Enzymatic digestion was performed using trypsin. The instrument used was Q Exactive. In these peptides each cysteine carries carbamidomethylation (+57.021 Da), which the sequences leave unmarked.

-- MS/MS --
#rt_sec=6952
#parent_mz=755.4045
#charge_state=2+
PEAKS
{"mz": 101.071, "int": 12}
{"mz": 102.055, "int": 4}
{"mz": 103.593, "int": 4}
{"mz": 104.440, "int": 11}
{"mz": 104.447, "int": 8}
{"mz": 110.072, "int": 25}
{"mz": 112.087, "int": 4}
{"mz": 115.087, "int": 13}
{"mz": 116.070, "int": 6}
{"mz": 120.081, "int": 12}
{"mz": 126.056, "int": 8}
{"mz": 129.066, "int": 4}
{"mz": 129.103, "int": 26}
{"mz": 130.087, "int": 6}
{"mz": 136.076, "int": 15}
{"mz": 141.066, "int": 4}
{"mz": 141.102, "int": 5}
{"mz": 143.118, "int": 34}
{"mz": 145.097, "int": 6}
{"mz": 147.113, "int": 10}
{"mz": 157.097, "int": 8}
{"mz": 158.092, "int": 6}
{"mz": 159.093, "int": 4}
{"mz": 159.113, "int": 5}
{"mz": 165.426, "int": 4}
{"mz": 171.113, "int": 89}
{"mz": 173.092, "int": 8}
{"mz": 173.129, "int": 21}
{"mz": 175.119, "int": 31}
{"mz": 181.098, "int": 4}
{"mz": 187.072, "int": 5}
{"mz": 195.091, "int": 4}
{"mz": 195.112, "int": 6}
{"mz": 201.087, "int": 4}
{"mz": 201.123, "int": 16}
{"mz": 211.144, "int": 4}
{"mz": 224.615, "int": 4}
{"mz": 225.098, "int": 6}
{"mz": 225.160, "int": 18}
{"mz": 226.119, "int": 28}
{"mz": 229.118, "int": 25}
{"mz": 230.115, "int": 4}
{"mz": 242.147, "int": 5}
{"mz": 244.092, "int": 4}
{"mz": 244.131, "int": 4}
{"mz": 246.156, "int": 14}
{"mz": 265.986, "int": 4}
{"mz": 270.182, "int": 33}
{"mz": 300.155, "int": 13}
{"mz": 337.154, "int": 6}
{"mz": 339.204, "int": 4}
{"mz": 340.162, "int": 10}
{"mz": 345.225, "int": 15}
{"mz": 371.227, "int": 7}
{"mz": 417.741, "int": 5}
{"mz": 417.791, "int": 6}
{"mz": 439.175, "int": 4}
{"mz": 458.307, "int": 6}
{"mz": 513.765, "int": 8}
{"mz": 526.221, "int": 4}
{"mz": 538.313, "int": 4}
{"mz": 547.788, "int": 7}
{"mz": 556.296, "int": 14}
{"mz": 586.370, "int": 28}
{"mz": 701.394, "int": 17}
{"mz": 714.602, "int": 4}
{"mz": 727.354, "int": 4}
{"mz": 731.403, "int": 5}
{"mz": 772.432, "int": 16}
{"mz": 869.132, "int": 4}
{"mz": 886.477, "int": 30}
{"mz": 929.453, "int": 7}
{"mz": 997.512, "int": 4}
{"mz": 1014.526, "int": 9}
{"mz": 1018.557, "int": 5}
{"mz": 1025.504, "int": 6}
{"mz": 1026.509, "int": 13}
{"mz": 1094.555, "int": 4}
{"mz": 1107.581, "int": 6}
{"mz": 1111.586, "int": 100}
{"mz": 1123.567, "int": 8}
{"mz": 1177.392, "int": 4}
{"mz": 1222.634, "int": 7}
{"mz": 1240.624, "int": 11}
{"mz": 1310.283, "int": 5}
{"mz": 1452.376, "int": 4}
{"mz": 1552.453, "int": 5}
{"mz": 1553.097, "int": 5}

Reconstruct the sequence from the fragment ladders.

The neutral mass of the precursor (m/z 755.4045, 2+) is 1508.794 Da.

y ladder (C-terminus first), start = water + proton (19.018):
y1 175.119: +156.101 = R
y2 246.156: +71.037 = A
y3 345.225: +99.069 = V
y4 458.307: +113.082 = L/I
y5 586.370: +128.063 = Q
y6 701.394: +115.024 = D
y7 772.432: +71.038 = A
y8 886.477: +114.045 = N
y9 1014.526: +128.049 = Q
y10 1111.586: +97.060 = P
y11 1240.624: +129.038 = E
The gap from the last y ion to the whole peptide (MH+) is 269.18, which corresponds to possibly L/I + R

Stepping through the b ions from the N-terminus, beginning from a proton (1.007):
b2 171.113: +170.106 = possibly A + V, or G + L/I
b3 270.182: +99.069 = V

These steps get as far as {170.106}VEPQNADQLVAR, leaving the gaps open. L is written for L/I.

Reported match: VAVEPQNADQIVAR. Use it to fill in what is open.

170.106: VA, 170.106 by calculation
The whole peptide comes to 1508.795 Da, against 1508.794 measured.

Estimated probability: 99%
Peak identities:
175.119  y1+
246.156  y2+
345.225  y3+
458.307  y4+
586.370  y5+
701.394  y6+
772.432  y7+
886.477  y8+
1014.526  y9+
1111.586  y10+
556.296  y10++
1240.624  y11+
171.113  b2+
270.182  b3+
158.092  y1-NH3+
997.512  y9-NH3+
1094.555  y10-NH3+
547.788  y10-NH3++
143.118  a2+
187.072  int(AD)
201.123  int(VE-CO)
226.119  int(PQ)
229.118  int(VE)
244.092  int(DQ)
300.155  int(AVE)
340.162  int(PQN)
101.071  Q immonium
102.055  E immonium
112.087  R-NH3 immonium